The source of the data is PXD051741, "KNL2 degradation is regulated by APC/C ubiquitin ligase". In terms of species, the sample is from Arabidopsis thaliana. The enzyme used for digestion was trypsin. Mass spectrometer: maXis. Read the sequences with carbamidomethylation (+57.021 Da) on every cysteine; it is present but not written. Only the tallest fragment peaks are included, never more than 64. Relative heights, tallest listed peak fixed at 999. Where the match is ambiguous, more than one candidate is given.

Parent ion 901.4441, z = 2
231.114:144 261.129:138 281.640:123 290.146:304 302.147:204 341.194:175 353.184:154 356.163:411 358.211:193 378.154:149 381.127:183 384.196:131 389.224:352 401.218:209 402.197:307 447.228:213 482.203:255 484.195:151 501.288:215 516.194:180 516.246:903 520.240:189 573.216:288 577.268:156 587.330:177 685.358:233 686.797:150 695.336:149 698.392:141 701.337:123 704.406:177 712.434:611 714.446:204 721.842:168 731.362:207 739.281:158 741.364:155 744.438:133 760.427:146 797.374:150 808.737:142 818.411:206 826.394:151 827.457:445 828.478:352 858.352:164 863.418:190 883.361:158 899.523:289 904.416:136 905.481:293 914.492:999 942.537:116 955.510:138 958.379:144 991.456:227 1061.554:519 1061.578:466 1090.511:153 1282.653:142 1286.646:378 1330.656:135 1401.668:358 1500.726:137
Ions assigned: y6 at 731.362, y8 +EM at 991.456, y9 +V at 1090.511, y11 +PV at 1286.646, y12 +D at 1401.668, y12++ at 701.337, y13 +V at 1500.726, b2 +(+26)-FG at 231.114, b3 +A at 302.147, b4 +V at 401.218, b5 +D at 516.246
Candidate sequences:
#1 (+26)-FGAVDPVVEMVVDNER - about even